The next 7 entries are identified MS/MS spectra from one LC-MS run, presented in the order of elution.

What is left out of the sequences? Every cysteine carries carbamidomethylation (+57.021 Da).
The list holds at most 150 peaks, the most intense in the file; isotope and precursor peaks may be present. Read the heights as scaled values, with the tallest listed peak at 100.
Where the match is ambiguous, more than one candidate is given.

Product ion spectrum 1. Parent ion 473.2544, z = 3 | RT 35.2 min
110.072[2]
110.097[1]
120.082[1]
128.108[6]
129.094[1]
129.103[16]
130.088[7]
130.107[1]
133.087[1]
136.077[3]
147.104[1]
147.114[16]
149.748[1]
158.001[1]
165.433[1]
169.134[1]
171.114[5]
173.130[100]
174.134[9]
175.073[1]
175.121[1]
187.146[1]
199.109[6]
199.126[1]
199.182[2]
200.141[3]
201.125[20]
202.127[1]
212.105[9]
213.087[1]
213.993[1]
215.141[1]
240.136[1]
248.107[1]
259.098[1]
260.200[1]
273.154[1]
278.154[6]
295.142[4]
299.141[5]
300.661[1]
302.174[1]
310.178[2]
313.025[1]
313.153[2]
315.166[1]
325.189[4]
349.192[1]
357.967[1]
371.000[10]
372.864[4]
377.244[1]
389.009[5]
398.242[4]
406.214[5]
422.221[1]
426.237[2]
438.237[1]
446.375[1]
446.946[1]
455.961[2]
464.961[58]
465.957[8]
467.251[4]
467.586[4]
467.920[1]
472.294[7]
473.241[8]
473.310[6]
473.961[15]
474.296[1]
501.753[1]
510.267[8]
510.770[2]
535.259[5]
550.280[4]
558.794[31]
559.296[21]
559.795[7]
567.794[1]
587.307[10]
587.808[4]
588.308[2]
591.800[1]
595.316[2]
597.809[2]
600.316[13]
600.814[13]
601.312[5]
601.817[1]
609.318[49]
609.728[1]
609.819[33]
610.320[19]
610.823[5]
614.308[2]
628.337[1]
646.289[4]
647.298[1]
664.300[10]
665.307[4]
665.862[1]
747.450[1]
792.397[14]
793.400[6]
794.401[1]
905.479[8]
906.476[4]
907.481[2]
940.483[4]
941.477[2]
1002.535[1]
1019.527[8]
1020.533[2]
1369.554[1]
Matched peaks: a(2) 173.13, y(11) 2+ 609.32, y(11) 2+ M+1 609.82, y(10) 2+ 558.79, y(10) 2+ M+1 559.30, b(2) 201.13, y(11) 2+ M+2 610.32, y(1)-H2O 129.10, y(1) 147.11, y(7) 792.40, y(11)-H2O 2+ 600.32, y(11)-H2O 2+ M+1 600.81, y(6) 664.30, internal-PN 212.11, a(2) M+1 174.13, y(8) 905.48, y(9) 2+ 510.27, y(9) 1019.53, y(10) 2+ M+2 559.80, y(1)-NH3 130.09, y(7) M+1 793.40, y(2) 278.15, internal-TP 199.11, y(4) 406.21, internal-TP-CO 171.11, y(11) 2+ M+3 610.82, y(5) 535.26, y(11)-H2O 2+ M+2 601.31, parent-H2O 3+ 467.25, y(10)-NH3 2+ 550.28, y(6) M+1 665.31, y(10) 3+ 372.86, internal-PNI 325.19, y(6)-H2O 646.29, parent-H2O 3+ M+1 467.59, internal-TPN-H2O 295.14, y(8) M+1 906.48, internal-ITPN 426.24, internal-TPN 313.15, y(9) M+1 1020.53, y(8) M+2 907.48, y(9) 2+ M+1 510.77, y(7) M+2 794.40, parent-H2O 3+ M+2 467.92, y(9)-NH3 2+ 501.75, y(11)-H2O 2+ M+3 601.82, y(6)-H2O M+1 647.30, y(12) 2+ 665.86, b(2) M+1 202.13, internal-IT-CO 187.15, y(3) 349.19, y(1)-H2O M+1 130.11, b(3) 302.17, internal-IT 215.14
Candidate peptides:
- SITPNIKEEGAMK (99%)
Modified residues: none | Chemical formula: C60H104N16O21S | Backbone bonds with an ion: 12 of 12 | Stretches of unproven order: none

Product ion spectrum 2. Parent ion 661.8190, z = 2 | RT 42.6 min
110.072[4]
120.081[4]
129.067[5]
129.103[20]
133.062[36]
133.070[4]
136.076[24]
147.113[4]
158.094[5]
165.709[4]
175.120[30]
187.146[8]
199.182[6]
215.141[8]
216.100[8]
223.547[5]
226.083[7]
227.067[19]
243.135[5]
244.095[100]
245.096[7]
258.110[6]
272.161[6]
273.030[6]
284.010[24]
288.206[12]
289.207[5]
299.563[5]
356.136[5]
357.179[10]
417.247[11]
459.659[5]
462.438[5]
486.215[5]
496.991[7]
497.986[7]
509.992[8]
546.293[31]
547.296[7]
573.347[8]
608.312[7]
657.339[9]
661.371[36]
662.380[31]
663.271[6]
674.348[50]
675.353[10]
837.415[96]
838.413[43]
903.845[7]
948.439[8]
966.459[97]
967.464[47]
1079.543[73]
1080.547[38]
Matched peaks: b(2) 244.10, y(7) 966.46, y(6) 837.42, y(8) 1079.54, y(5) 674.35, y(7) M+1 967.46, y(6) M+1 838.41, y(8) M+1 1080.55, y(4) 546.29, y(1) 175.12, immonium Y 136.08, b(2)-NH3 227.07, y(2) 288.21, y(3) 417.25, y(5) M+1 675.35, b(3) 357.18, internal-LE-CO 215.14, a(2) 216.10, y(7)-H2O 948.44, y(4) M+1 547.30, b(2)-H2O 226.08, b(2) M+1 245.10, internal-QE 258.11, y(1)-NH3 158.09, b(4) 486.22, y(2) M+1 289.21, internal-LE 243.14
Candidate peptides:
- DQLEYQEELR (99%)
Modified residues: none | Chemical formula: C56H87N15O22 | Backbone bonds with an ion: 8 of 9 | Stretches of unproven order: D1-Q2

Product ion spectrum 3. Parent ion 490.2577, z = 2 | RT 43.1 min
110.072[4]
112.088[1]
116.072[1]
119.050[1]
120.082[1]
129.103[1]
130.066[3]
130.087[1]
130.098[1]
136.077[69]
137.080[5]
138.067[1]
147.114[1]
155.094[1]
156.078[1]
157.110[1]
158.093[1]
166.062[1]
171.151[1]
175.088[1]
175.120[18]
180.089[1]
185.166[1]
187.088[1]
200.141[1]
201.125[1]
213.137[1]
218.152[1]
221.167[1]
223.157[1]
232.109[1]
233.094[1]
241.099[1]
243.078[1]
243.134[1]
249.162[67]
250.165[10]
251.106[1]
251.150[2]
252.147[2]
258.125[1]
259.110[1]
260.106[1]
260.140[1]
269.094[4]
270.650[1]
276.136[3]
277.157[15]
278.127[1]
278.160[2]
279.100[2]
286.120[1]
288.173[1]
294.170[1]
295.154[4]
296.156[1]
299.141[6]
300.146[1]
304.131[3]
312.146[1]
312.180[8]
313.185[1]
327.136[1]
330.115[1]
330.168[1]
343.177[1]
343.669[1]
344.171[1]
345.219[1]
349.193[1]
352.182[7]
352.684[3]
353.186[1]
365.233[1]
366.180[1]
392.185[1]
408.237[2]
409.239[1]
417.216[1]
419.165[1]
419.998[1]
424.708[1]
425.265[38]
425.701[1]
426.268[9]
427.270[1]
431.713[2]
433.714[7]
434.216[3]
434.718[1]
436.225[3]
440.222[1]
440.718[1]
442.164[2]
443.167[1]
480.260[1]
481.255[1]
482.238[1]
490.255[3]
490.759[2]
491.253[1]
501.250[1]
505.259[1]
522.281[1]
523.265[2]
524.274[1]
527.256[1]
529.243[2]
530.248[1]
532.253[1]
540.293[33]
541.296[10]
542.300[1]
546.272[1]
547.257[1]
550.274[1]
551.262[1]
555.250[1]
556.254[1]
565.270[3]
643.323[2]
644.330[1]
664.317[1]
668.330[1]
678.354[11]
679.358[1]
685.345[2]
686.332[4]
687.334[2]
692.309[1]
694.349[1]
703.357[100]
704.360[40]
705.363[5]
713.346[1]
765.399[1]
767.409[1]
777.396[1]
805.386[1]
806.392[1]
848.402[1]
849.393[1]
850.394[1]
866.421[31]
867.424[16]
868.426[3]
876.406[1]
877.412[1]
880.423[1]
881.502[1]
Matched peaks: y(5) 703.36, immonium Y 136.08, a(2) 249.16, y(5) M+1 704.36, y(3) 425.27, y(4) 540.29, y(6) 866.42, y(1) 175.12, y(6) M+1 867.42, b(2) 277.16, a(2) M+1 250.17, y(4) M+1 541.30, y(3) M+1 426.27, y(2) 312.18, y(5) 2+ 352.18, y(6) 2+ 433.71, internal-YY-CO 299.14, immonium Y M+1 137.08, y(5) M+2 705.36, immonium H 110.07, y(5)-NH3 686.33, y(2)-NH3 295.15, y(5) 2+ M+1 352.68, y(6) 2+ M+1 434.22, y(6) M+2 868.43, parent 2+ 490.26, y(3)-NH3 408.24, internal-YYD 442.16, b(2) M+1 278.16, y(5)-H2O 685.35, internal-YD 279.10, y(5)-NH3 M+1 687.33, internal-IH 251.15, y(4)-NH3 523.27, parent 2+ M+1 490.76, internal-YDIH 529.24, b(4) 555.25, y(6)-NH3 849.39, internal-YY 327.14, y(1)-NH3 158.09, internal-YY-CO M+1 300.15, y(5)-NH3 2+ 343.67, internal-YD-CO 251.11, y(2) M+1 313.19, y(4) M+2 542.30, y(2)-H2O 294.17, y(6)-NH3 M+1 850.39, y(6) 2+ M+2 434.72, y(1)-H2O 157.11, y(3) M+2 427.27, internal-YYD M+1 443.17, internal-DIH 366.18, internal-YDI 392.19, y(3)-NH3 M+1 409.24, b(4) M+1 556.25, internal-YDIH M+1 530.25, y(4) 2+ 270.65, y(5) 2+ M+2 353.19, immonium R-NH3 112.09, parent-H2O 2+ 481.26, internal-IH-CO 223.16, y(4)-H2O 522.28, a(4) 527.26, a(6) 777.40, y(5)-H2O 2+ 343.18, y(5)-NH3 2+ M+1 344.17, b(5) 668.33, b(6) 805.39, b(3) 440.22, y(2)-NH3 M+1 296.16, y(6)-H2O 2+ 424.71
Candidate peptides:
- LYYDIHR (99%)
Modified residues: none | Chemical formula: C46H66N12O12 | Backbone bonds with an ion: 6 of 6 | Stretches of unproven order: none

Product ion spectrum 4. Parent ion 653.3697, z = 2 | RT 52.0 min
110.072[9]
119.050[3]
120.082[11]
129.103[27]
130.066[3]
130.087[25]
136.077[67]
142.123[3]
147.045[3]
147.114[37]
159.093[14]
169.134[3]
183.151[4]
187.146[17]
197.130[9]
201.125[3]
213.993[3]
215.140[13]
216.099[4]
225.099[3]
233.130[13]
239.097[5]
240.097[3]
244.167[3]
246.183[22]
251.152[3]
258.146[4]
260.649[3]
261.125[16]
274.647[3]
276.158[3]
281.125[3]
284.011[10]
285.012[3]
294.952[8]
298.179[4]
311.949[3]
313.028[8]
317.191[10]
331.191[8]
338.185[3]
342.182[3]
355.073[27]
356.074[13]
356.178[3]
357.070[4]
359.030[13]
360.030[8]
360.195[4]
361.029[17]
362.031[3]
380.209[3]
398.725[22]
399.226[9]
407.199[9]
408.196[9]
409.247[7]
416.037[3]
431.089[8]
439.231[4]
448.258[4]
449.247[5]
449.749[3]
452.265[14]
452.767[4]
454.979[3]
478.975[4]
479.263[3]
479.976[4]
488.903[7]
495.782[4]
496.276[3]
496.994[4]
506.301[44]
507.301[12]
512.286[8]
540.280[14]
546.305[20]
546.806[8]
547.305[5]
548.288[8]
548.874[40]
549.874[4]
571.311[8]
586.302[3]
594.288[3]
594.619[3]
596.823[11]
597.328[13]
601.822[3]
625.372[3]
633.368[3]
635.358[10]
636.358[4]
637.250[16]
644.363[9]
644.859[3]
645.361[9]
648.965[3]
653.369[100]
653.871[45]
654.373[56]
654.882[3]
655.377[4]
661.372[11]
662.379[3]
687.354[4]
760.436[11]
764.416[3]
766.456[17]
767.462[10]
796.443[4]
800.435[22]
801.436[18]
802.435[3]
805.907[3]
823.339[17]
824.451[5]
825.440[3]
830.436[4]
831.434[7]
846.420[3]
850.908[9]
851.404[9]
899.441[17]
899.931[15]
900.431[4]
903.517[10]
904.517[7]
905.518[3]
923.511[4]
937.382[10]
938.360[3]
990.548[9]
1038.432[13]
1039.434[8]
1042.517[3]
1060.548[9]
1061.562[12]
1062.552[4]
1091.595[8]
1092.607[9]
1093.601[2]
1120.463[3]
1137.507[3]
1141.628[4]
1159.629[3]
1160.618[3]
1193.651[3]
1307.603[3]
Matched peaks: parent 2+ 653.37, immonium Y 136.08, parent 2+ M+2 654.37, parent 2+ M+1 653.87, y(4) 506.30, y(1) 147.11, y(1)-H2O 129.10, y(1)-NH3 130.09, y(2) 246.18, b(7) 800.44, y(9) 2+ 546.31, b(7) M+1 801.44, a(2) 187.15, y(6) 766.46, internal-PY 261.13, b(5) 540.28, y(7) 2+ 452.27, y(10) 2+ M+1 597.33, b(2) 215.14, internal-PY-CO 233.13, y(4) M+1 507.30, y(10) 2+ 596.82, immonium F 120.08, y(6) M+1 767.46, b(6)-H2O 635.36, y(7) 903.52, y(9) M+1 1092.61, b(2)-H2O 197.13, y(8) 990.55, b(9) 1060.55, parent-H2O 2+ 644.36, internal-FPY 408.20, immonium H 110.07, y(9) 1091.60, y(9) 2+ M+1 546.81, a(5) 512.29, b(10)-H2O 2+ 571.31, y(3) 409.25, y(7) M+1 904.52, y(9) 2+ M+2 547.31, b(8) 2+ 449.25, internal-PYV 360.20, y(8) 2+ 495.78, y(7) 2+ M+1 452.77, b(6)-H2O M+1 636.36, b(3)-H2O 298.18, internal-TSHL 439.23, y(7) M+2 905.52, internal-HL 251.15, parent-H2O 2+ M+1 644.86, b(8) 2+ M+1 449.75, b(10) 1159.63, internal-SH 225.10, internal-SHL 338.19, b(7) M+2 802.44, y(9) M+2 1093.60
Candidate peptides:
- LTTSHLFPYVK (99%)
Modified residues: none | Chemical formula: C63H96N14O16 | Backbone bonds with an ion: 9 of 10 | Stretches of unproven order: L6-F7

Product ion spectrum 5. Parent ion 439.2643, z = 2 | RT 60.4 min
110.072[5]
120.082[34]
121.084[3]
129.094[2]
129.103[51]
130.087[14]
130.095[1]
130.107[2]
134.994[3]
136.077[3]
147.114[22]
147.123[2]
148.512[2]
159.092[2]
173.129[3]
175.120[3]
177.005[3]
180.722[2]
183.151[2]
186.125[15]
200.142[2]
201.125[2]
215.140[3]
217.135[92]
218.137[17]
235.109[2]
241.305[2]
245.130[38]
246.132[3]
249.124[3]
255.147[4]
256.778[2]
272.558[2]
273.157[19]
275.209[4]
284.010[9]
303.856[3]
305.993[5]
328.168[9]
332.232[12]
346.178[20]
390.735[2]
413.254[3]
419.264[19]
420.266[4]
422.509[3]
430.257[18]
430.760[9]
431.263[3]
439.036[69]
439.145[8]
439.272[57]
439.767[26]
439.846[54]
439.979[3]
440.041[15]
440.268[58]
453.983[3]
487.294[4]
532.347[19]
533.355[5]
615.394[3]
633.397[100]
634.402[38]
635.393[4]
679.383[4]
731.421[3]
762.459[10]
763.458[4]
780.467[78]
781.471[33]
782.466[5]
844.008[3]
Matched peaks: y(6) 633.40, a(2) 217.14, y(7) 780.47, y(1)-H2O 129.10, y(6) M+1 634.40, b(2) 245.13, immonium F 120.08, y(7) M+1 781.47, y(1) 147.11, b(3) 346.18, y(4) 419.26, internal-SGK 273.16, y(5) 532.35, parent-H2O 2+ 430.26, a(2) M+1 218.14, internal-GK 186.13, y(1)-NH3 130.09, y(3) 332.23, y(7)-H2O 762.46, b(3)-H2O 328.17, parent-H2O 2+ M+1 430.76, y(5) M+1 533.36, y(7)-H2O M+1 763.46, y(4) M+1 420.27, y(2) 275.21, internal-SGK-H2O 255.15, internal-LS-CO 173.13, internal-FT 249.12, parent-H2O 2+ M+2 431.26, b(2) M+1 246.13, internal-TL 215.14, immonium F M+1 121.08, y(7) 2+ 390.74, y(1)-H2O M+1 130.11, internal-LS 201.13
Candidate peptides:
- PFTLSGKK (99%)
Modified residues: none | Chemical formula: C41H68N10O11 | Backbone bonds with an ion: 7 of 7 | Stretches of unproven order: none

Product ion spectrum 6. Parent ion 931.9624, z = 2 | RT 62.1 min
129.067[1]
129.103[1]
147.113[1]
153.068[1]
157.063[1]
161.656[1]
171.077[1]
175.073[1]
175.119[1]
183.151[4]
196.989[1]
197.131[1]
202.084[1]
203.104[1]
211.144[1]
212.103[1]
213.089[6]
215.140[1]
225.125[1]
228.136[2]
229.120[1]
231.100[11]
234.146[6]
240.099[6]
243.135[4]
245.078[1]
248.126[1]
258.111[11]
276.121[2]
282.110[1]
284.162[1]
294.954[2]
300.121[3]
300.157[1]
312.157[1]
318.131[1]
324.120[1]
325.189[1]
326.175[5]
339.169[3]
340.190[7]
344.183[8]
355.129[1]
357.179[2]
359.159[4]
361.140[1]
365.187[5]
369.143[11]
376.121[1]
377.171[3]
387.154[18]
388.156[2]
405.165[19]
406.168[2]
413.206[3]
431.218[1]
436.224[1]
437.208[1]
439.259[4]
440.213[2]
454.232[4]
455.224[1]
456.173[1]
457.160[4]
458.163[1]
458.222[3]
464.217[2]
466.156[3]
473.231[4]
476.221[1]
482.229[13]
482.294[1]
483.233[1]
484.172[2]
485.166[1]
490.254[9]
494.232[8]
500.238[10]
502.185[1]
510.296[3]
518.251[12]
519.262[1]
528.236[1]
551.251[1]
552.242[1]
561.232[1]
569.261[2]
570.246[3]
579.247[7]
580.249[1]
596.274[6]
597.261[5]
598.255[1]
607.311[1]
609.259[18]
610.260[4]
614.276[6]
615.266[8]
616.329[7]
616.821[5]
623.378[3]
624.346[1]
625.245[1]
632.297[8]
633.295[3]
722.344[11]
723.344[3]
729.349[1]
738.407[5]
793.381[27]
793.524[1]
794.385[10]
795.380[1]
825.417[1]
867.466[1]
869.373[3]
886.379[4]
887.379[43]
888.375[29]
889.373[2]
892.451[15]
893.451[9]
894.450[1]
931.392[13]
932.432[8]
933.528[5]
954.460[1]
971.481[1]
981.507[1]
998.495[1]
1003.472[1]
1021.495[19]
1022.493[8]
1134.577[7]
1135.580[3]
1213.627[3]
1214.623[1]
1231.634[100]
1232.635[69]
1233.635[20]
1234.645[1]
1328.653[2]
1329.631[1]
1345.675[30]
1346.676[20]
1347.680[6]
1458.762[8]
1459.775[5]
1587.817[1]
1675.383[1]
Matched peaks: y(11) 1231.63, y(11) M+1 1232.64, y(12) 1345.68, y(7) 793.38, y(11) M+2 1233.64, y(12) M+1 1346.68, y(9) 1021.50, b(4) 405.17, b(4)-H2O 387.15, y(5) 609.26, y(8) 892.45, b(5) 518.25, y(6) 722.34, internal-TE 231.10, b(3)-H2O 258.11, b(5)-H2O 500.24, y(7) M+1 794.39, a(5) 490.25, y(8) M+1 893.45, y(9) M+1 1022.49, b(6) 632.30, internal-TEL 344.18, y(4) 494.23, y(13) 1458.76, b(6)-NH3 615.27, internal-PIE 340.19, y(10) 1134.58, y(12) M+2 1347.68, internal-TE-H2O 213.09, y(2) 234.15, b(6)-H2O 614.28, y(3) 365.19, internal-TEL-H2O 326.18, y(13) M+1 1459.78, internal-PIEV 439.26, y(5) M+1 610.26, internal-PI-CO 183.15, internal-EL 243.14, internal-ELNP 454.23, a(4) 377.17, y(11)-H2O 1213.63, internal-PIEVA 510.30, internal-PIEVAI 623.38, y(6) M+1 723.34, internal-STE-H2O 300.12, internal-ELN-H2O 339.17, y(10) M+1 1135.58, b(6) M+1 633.30, internal-ELN 357.18, y(12)-NH3 1328.65, internal-LN 228.14, b(4)-H2O M+1 388.16, b(4) M+1 406.17, b(3) 276.12, internal-EL-CO 215.14, y(8) M+2 894.45, internal-EVA 300.16, internal-EL-H2O 225.13, b(7) 729.35, internal-TE-CO 203.10, internal-STEL 431.22, y(11) M+3 1234.65, y(4)-H2O 476.22, internal-PI 211.14, y(14) 1587.82, b(2)-H2O 157.06, y(1) 147.11, internal-DEM 376.12, b(9) 971.48, internal-LNP 325.19, y(11)-H2O 2+ 607.31, y(11)-H2O M+1 1214.62, internal-STE 318.13, b(2) 175.07, internal-DE 245.08, y(1)-H2O 129.10, a(3) 248.13, internal-NP 212.10, internal-EV 229.12
Candidate peptides:
- SSTELNPIEVAIDEMSK (99%)
Modified residues: none | Chemical formula: C78H131N19O31S | Backbone bonds with an ion: 15 of 16 | Stretches of unproven order: none

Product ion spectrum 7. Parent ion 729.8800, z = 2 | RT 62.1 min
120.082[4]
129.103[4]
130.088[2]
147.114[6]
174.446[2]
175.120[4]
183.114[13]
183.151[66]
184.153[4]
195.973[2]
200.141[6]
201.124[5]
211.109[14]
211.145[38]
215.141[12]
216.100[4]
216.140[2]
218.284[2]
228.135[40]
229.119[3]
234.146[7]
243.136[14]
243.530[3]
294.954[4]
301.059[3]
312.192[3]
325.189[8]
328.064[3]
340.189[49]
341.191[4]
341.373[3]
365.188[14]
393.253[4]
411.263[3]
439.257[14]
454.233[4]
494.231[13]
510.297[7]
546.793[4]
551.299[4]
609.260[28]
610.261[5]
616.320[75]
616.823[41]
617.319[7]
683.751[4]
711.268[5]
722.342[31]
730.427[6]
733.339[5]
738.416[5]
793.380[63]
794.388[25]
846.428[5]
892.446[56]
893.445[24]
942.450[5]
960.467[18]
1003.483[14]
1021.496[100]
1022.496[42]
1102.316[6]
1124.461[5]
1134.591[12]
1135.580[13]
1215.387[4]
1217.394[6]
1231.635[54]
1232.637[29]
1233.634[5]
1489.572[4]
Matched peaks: y(9) 1021.50, y(11) 2+ 616.32, internal-PI-CO 183.15, y(7) 793.38, y(8) 892.45, y(11) 1231.64, internal-PIE 340.19, y(9) M+1 1022.50, y(11) 2+ M+1 616.82, b(2) 228.14, internal-PI 211.15, y(6) 722.34, y(11) M+1 1232.64, y(5) 609.26, y(7) M+1 794.39, y(8) M+1 893.45, internal-IE 243.14, y(9)-H2O 1003.48, y(3) 365.19, internal-PIEV 439.26, b(2)-NH3 211.11, y(4) 494.23, internal-IE-CO 215.14, y(10) 1134.59, b(3) 325.19, y(2) 234.15, y(11) 2+ M+2 617.32, internal-PIEVA 510.30, y(1) 147.11, a(2) 200.14, internal-EV-CO 201.12, y(5) M+1 610.26, y(11) M+2 1233.63, internal-NPIE 454.23, internal-PIE M+1 341.19, y(1)-H2O 129.10, internal-PI-CO M+1 184.15, internal-EV 229.12, y(1)-NH3 130.09
Candidate peptides:
- LNPIEVAIDEMSK (90%)
Modified residues: none | Chemical formula: C63H107N15O22S | Backbone bonds with an ion: 11 of 12 | Stretches of unproven order: L1-N2

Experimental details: Material from Homo sapiens was analysed. The method of fragmentation was HCD.